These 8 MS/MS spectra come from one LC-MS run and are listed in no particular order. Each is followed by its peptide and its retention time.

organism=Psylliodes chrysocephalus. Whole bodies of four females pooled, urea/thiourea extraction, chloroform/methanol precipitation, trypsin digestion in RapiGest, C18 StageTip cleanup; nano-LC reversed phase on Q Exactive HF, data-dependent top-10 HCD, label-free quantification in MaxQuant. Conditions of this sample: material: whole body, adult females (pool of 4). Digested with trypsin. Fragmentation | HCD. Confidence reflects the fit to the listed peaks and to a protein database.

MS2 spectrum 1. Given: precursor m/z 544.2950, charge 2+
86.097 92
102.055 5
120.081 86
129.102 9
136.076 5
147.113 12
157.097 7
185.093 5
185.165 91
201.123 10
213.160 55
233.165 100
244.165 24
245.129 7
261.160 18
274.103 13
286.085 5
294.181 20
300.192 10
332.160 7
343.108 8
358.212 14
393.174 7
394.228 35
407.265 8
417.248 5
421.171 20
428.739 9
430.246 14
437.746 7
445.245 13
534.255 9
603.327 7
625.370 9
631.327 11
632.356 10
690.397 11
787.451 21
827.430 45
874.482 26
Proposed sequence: FISDAFIFK
Chance of being right: 0.99
Other possibilities: none in contention
Assigned peaks:
147.113: y(1)
294.181: y(2)
407.265: y(3)
625.370: y(5)
827.430: y(7)
261.160: b(2)
534.255: b(5)
129.102: y(1)-H2O
233.165: a(2)
201.123: int IS
274.103: int SDA
421.171: int SDAF
86.097: imm. L/I
120.081: imm. F
Likely also present: VLSPFLWPK, charge 2, m/z 543.82; its peaks: b(2) 213.160, y(2) 244.165, b(3) 300.192, y(3) 430.246, y(5) 690.397, y(6) 787.451, y(7) 874.482
Eluted at 61.7 min

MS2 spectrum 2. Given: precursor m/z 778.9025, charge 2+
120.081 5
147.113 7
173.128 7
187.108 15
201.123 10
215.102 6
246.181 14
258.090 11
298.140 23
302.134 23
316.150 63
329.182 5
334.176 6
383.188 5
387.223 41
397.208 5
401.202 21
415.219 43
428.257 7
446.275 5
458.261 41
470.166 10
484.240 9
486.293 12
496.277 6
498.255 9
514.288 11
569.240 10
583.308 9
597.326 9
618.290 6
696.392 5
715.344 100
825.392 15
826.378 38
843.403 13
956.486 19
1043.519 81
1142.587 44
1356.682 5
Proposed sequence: LSDVVSIQPC[Carbamidomethyl]PDVK
Chance of being right: 0.99
Other possibilities: none in contention
Assigned peaks:
147.113: y(1)
246.181: y(2)
458.261: y(4)
618.290: y(5)
715.344: y(6)
843.403: y(7)
956.486: y(8)
1043.519: y(9)
1142.587: y(10)
1356.682: y(12)
201.123: b(2)
316.150: b(3)
415.219: b(4)
514.288: b(5)
825.392: y(7)-H2O
826.378: y(7)-NH3
298.140: b(3)-H2O
397.208: b(4)-H2O
496.277: b(5)-H2O
583.308: b(6)-H2O
696.392: b(7)-H2O
173.128: a(2)
387.223: a(4)
486.293: a(5)
187.108: int VS
215.102: int DV
258.090: int PC[Carbamidomethyl]
302.134: int SDV
329.182: int SIQ
401.202: int SDVV
569.240: int PC[Carbamidomethyl]PDV
Eluted at 41.3 min

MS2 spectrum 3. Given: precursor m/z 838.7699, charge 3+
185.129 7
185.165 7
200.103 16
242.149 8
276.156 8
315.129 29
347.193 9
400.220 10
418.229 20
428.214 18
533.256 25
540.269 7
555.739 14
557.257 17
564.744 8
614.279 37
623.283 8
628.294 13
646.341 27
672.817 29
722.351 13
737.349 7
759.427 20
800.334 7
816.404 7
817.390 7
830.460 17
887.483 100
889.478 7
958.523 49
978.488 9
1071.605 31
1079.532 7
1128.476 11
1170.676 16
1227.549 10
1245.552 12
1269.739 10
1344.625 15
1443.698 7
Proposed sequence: AQDIEAGDGTTSVVVIAGALLDAAEK
Chance of being right: 0.99
Other possibilities: none in contention
Assigned peaks:
276.156: y(2)
347.193: y(3)
418.229: y(4)
533.256: y(5)
646.341: y(6)
759.427: y(7)
830.460: y(8)
887.483: y(9)
958.523: y(10)
1071.605: y(11)
1170.676: y(12)
1269.739: y(13)
200.103: b(2)
315.129: b(3)
428.214: b(4)
557.257: b(5)
628.294: b(6)
800.334: b(8)
1245.552: b(13)
1344.625: b(14)
1443.698: b(15)
400.220: y(4)-H2O
1128.476: b(12)-H2O
1227.549: b(13)-H2O
185.129: int IA
242.149: int IAG
Eluted at 86.5 min

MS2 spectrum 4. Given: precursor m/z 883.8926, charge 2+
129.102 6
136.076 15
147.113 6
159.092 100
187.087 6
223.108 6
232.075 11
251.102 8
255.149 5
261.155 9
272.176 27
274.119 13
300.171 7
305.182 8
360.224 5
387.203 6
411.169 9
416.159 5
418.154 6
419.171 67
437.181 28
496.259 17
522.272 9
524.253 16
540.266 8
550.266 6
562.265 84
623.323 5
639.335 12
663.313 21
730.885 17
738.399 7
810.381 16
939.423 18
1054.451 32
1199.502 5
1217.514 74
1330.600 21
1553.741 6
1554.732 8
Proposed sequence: YSWIYDEFTPC[Carbamidomethyl]SAK
Chance of being right: 0.99
Other possibilities: none in contention
Assigned peaks:
147.113: y(1)
305.182: y(3)
562.265: y(5)
663.313: y(6)
810.381: y(7)
939.423: y(8)
1054.451: y(9)
1217.514: y(10)
1330.600: y(11)
251.102: b(2)
437.181: b(3)
550.266: b(4)
129.102: y(1)-H2O
1199.502: y(10)-H2O
419.171: b(3)-H2O
223.108: a(2)
522.272: a(4)
272.176: int WI-CO
274.119: int SW
300.171: int WI
387.203: int SWI
416.159: int PC[Carbamidomethyl]SA
136.076: imm. Y
159.092: imm. W
Eluted at 60.5 min

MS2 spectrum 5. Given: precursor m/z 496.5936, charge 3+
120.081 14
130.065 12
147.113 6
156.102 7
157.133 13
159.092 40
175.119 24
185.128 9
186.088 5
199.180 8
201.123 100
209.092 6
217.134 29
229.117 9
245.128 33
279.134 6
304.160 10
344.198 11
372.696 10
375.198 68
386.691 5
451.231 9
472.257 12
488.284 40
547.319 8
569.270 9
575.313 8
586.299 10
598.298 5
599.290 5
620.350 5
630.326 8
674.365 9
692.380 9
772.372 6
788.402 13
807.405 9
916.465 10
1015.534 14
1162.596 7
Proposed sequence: DIPFVQNWIAER
Chance of being right: 0.99
Other possibilities: none in contention
Assigned peaks:
175.119: y(1)
304.160: y(2)
375.198: y(3)
488.284: y(4)
674.365: y(5)
788.402: y(6)
916.465: y(7)
1015.534: y(8)
1162.596: y(9)
630.326: y(10)^2
229.117: b(2)
201.123: a(2)
157.133: int IA-CO
185.128: int IA
217.134: int PF-CO
245.128: int PF
344.198: int PFV
472.257: int PFVQ
586.299: int PFVQN
772.372: int PFVQNW
120.081: imm. F
159.092: imm. W
Eluted at 76.9 min

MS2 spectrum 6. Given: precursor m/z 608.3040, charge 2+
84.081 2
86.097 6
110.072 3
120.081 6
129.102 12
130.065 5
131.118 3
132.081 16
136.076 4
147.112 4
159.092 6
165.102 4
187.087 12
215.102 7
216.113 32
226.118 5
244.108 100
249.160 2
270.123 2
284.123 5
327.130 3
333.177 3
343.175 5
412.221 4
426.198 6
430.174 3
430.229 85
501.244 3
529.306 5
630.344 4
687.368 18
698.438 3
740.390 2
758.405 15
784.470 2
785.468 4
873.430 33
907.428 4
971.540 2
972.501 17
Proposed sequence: GWVDAGTVPGEK
Chance of being right: 0.99
Other possibilities: none in contention
Assigned peaks:
147.112: y(1)
333.177: y(3)
430.229: y(4)
630.344: y(6)
687.368: y(7)
758.405: y(8)
873.430: y(9)
972.501: y(10)
244.108: b(2)
343.175: b(3)
129.102: y(1)-H2O
412.221: y(4)-H2O
740.390: y(8)-H2O
216.113: a(2)
215.102: int VD
284.123: int PGE
84.081: imm. K-NH3
159.092: imm. W
Eluted at 32.7 min

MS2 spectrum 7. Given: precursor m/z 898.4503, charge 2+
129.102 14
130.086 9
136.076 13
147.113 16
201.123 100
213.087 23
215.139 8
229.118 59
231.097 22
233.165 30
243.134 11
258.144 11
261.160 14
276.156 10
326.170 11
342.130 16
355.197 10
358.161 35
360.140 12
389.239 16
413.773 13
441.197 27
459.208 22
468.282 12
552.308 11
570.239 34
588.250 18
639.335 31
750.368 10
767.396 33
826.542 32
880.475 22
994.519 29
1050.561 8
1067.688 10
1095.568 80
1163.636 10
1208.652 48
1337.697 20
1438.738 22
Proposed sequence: DIETEITNIQSYLEK
Chance of being right: 0.99
Other possibilities: none in contention
Assigned peaks:
147.113: y(1)
276.156: y(2)
389.239: y(3)
552.308: y(4)
639.335: y(5)
767.396: y(6)
880.475: y(7)
994.519: y(8)
1095.568: y(9)
1208.652: y(10)
1337.697: y(11)
1438.738: y(12)
229.118: b(2)
358.161: b(3)
459.208: b(4)
588.250: b(5)
129.102: y(1)-H2O
130.086: y(1)-NH3
258.144: y(2)-H2O
750.368: y(6)-NH3
441.197: b(4)-H2O
570.239: b(5)-H2O
201.123: a(2)
213.087: int ET-H2O
215.139: int IT
231.097: int ET
243.134: int IE
342.130: int ETE-H2O
360.140: int ETE
136.076: imm. Y
Eluted at 79.5 min

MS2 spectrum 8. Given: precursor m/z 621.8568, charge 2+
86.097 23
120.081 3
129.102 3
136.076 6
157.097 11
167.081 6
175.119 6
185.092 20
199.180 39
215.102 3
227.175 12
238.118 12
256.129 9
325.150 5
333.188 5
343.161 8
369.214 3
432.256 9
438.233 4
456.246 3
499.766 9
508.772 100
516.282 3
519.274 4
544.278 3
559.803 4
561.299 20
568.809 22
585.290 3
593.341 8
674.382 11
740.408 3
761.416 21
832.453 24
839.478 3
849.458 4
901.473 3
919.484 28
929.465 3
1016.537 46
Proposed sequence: LIPSASIEVTGR
Chance of being right: 0.99
Other possibilities: none in contention
Assigned peaks:
175.119: y(1)
333.188: y(3)
432.256: y(4)
561.299: y(5)
674.382: y(6)
761.416: y(7)
832.453: y(8)
919.484: y(9)
1016.537: y(10)
508.772: y(10)^2
227.175: b(2)
544.278: y(5)-NH3
901.473: y(9)-H2O
499.766: y(10)-H2O^2
199.180: a(2)
157.097: int PS-CO
167.081: int PS-H2O
185.092: int PS
238.118: int PSA-H2O
256.129: int PSA
343.161: int PSAS
369.214: int IPSA
456.246: int PSASI
585.290: int PSASIE
86.097: imm. L/I
Eluted at 37.5 min